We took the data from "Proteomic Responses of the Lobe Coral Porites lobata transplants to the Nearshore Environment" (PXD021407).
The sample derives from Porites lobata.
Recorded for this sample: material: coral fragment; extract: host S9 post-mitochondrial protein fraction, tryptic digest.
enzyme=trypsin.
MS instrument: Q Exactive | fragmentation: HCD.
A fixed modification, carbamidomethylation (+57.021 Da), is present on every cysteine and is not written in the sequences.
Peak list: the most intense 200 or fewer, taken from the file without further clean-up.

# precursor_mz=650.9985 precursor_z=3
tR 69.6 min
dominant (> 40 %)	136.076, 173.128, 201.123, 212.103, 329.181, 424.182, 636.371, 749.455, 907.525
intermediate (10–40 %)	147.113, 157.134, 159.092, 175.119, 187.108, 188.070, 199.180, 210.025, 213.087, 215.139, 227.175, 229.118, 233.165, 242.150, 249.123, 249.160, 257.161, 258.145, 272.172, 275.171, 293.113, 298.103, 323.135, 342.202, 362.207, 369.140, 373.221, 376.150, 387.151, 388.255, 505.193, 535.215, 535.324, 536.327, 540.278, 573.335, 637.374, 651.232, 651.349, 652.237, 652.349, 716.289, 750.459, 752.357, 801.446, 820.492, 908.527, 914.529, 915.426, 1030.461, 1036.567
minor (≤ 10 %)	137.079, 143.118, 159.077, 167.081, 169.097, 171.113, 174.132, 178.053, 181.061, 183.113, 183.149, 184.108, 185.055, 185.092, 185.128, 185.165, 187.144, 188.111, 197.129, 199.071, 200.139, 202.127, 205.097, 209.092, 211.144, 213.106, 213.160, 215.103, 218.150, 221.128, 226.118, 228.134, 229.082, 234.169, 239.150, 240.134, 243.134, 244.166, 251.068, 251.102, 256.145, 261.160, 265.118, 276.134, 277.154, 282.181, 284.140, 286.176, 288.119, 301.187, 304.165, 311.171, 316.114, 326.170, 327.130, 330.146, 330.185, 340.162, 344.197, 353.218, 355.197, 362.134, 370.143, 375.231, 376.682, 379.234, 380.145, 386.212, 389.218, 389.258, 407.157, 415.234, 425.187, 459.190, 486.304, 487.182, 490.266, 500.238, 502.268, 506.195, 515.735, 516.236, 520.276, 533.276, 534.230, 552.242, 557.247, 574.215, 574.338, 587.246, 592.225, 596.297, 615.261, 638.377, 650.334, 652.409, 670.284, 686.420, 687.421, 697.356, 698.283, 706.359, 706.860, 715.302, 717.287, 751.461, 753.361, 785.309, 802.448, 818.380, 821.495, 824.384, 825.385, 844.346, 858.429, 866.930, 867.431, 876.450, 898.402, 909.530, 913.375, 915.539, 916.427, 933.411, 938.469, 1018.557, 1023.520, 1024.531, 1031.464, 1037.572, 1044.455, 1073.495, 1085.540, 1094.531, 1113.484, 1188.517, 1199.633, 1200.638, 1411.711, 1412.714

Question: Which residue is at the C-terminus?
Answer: Lysine, symbol K.

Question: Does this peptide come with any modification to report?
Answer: No modification to report.

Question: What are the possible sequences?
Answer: TVQPNPDYESAITFLQK (0.99)

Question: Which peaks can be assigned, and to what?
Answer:
a_2	173.128
immonium Y	136.076
y_5	636.371
b_2	201.123
y_6	749.455
y_8	907.525
internal PNPD	424.182
b_3	329.181
internal PN	212.103
y_4	535.324
internal PD	213.087
y_3	388.255
y_7	820.492
y_2-17	258.145
y_5 13C	637.374
y_2	275.171
y_8 13C	908.527
y_6 13C	750.459
b_7	752.357
y_1	147.113
internal PDYE	505.193
internal TF	249.123
b_5	540.278
y_9	1036.567
y_2-18	257.161
internal LQ	242.150
internal YE	293.113
internal IT	215.139
internal ITF	362.207
b_8	915.426
y_4 13C	536.327
internal PNPDYE	716.289
internal PDY	376.150
internal FL-28	233.165
internal AI-28	157.134
internal TF-28	221.128
internal ITF-18	344.197
y_7 13C	821.495
internal PNPD 13C	425.187
internal VQ	228.134
internal QPN	340.162
immonium Y 13C	137.079
a_2 13C	174.132
internal IT-18	197.129
internal IT-28	187.144
b_7 13C	753.361
y_9 13C	1037.572
internal PD-28	185.092
y_12	1411.711
internal FL	261.160
internal QP	226.118
internal AI	185.128
internal YE-28	265.118
internal PN-28	184.108
y_10	1199.633
b_3 13C	330.185
internal YES-18	362.134
internal PNPDY	587.246
internal NPD	327.130
b_2-18	183.113
internal SA	159.077
internal VQ-28	200.139
y_12 13C	1412.714
b_2 13C	202.127
y_8 13C2	909.530
y_12^2 13C	706.860
y_15-17^2	867.431
y_3 13C	389.258
y_10 13C	1200.638
b_8 13C	916.427
y_5 13C2	638.377
y_12^2	706.359
internal PDYE 13C	506.195
b_3-18	311.171
internal FLQ	389.218
a_3	301.187
b_10-18	1113.484
internal TFLQ	490.266
y_9-18	1018.557
y_6^2	375.231
y_12-18^2	697.356
y_6 13C2	751.461
internal ESA	288.119
internal PNPDYE 13C	717.287
y_15-18^2	866.930
internal AIT	286.176
b_8-17	898.402
internal YES	380.145
internal PN 13C	213.106
b_9	1044.455
internal FL-28 13C	234.169
internal PDYES	592.225

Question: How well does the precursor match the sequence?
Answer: The theoretical value, m/z 650.9984, yields a relative error of +0.1 ppm.

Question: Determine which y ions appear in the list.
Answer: y1, y2, y3, y4, y5, y6, y7, y8, y9, y10 and y12.